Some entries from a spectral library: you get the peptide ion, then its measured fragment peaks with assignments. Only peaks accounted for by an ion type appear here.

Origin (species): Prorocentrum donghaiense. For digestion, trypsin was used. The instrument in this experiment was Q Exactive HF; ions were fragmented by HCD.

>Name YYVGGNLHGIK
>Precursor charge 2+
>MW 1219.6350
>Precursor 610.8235
mass & Abund & label \\
110.071 & 5 & imm. H \\
129.102 & 12 & y1-18 \\
130.086 & 5 & y1-17 \\
136.076 & 100 & imm. Y \\
143.118 & 2 & int(GI-28) \\
147.113 & 10 & y1 \\
171.112 & 3 & int(GI) \\
195.087 & 2 & int(HG) \\
235.144 & 6 & int(YV-28) \\
263.139 & 2 & int(YV) \\
299.138 & 79 & a2 \\
308.171 & 3 & int(LHG) \\
317.218 & 5 & y3 \\
327.133 & 24 & b2 \\
454.275 & 9 & y4 \\
567.357 & 2 & y5 \\
738.424 & 4 & y7 \\
778.422 & 2 & y8-17 \\
795.446 & 33 & y8 \\
894.515 & 29 & y9 \\
1057.579 & 4 & y10 \\
Conf.: 0.99

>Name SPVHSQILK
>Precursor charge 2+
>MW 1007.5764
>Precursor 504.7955
mass & Abund & label \\
110.072 & 100 & imm. H \\
129.102 & 69 & y1-18 \\
130.086 & 56 & y1-17 \\
147.112 & 82 & y1 \\
157.097 & 56 & a2 \\
185.092 & 32 & b2 \\
225.097 & 12 & int(HS) \\
260.197 & 25 & y2 \\
266.148 & 13 & b3-18 \\
284.161 & 8 & b3 \\
466.242 & 13 & int(HSQI) \\
588.369 & 31 & y5 \\
618.291 & 9 & b6-18 \\
636.307 & 26 & b6 \\
725.427 & 40 & y6 \\
749.388 & 24 & b7 \\
824.498 & 12 & y7 \\
Conf.: 0.99

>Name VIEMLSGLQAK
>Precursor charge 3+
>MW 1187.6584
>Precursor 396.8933
mass & Abund & label \\
101.071 & 22 & imm. Q \\
104.053 & 17 & imm. M \\
129.102 & 36 & y1-18 \\
130.086 & 26 & y1-17 \\
143.117 & 17 & int(GL-28) \\
147.113 & 36 & y1 \\
171.112 & 9 & int(GL) \\
185.164 & 83 & a2 \\
200.140 & 5 & y2-18 \\
213.159 & 91 & b2 \\
215.139 & 10 & int(IE-28) \\
218.150 & 31 & y2 \\
242.149 & 6 & int(LQ) \\
243.134 & 28 & int(IE) \\
258.146 & 8 & int(LSG) \\
261.089 & 18 & int(EM) \\
299.170 & 7 & int(GLQ) \\
328.197 & 8 & y3-18 \\
329.182 & 25 & y3-17 \\
342.202 & 100 & b3 \\
346.206 & 22 & y3 \\
374.175 & 6 & int(IEM) \\
386.201 & 5 & int(SGLQ) \\
459.292 & 8 & y4 \\
473.241 & 9 & b4 \\
516.315 & 47 & y5 \\
603.346 & 44 & y6 \\
Conf.: 0.99

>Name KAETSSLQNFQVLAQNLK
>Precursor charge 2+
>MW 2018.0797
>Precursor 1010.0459
mass & Abund & label \\
101.071 & 16 & imm. Q \\
129.102 & 91 & y1-18 \\
130.086 & 18 & y1-17 \\
147.113 & 39 & y1 \\
185.128 & 13 & int(LA) \\
200.102 & 12 & int(AQ) \\
200.139 & 35 & b2 \\
228.133 & 13 & int(QV) \\
243.108 & 18 & int(QN) \\
260.196 & 40 & y2 \\
311.170 & 29 & b3-18 \\
314.144 & 14 & int(AQN) \\
329.181 & 35 & b3 \\
356.191 & 11 & int(LQN) \\
357.213 & 29 & y3-17 \\
374.239 & 69 & y3 \\
390.174 & 12 & int(QNF) \\
412.217 & 15 & b4-18 \\
427.227 & 18 & int(LAQN) \\
430.229 & 23 & b4 \\
484.285 & 19 & y4-18 \\
485.272 & 32 & y4-17 \\
499.245 & 7 & b5-18 \\
502.297 & 49 & y4 \\
517.258 & 18 & b5 \\
556.308 & 8 & y5-17 \\
573.334 & 100 & y5 \\
586.279 & 13 & b6-18 \\
604.292 & 13 & b6 \\
686.417 & 89 & y6 \\
689.382 & 15 & a7 \\
699.364 & 7 & b7-18 \\
717.380 & 33 & b7 \\
785.491 & 33 & y7 \\
845.434 & 33 & b8 \\
896.519 & 12 & y8-17 \\
913.549 & 26 & y8 \\
959.478 & 19 & b9 \\
1060.609 & 31 & y9 \\
1106.539 & 15 & b10 \\
1174.657 & 52 & y10 \\
1234.602 & 17 & b11 \\
1285.685 & 20 & y11-17 \\
1302.707 & 35 & y11 \\
1316.641 & 7 & b12-17 \\
1333.678 & 30 & b12 \\
1415.789 & 18 & y12 \\
1446.744 & 24 & b13 \\
1502.828 & 16 & y13 \\
1517.796 & 14 & b14 \\
1518.789 & 15 & b14+i \\
1589.849 & 18 & y14 \\
Conf.: 0.99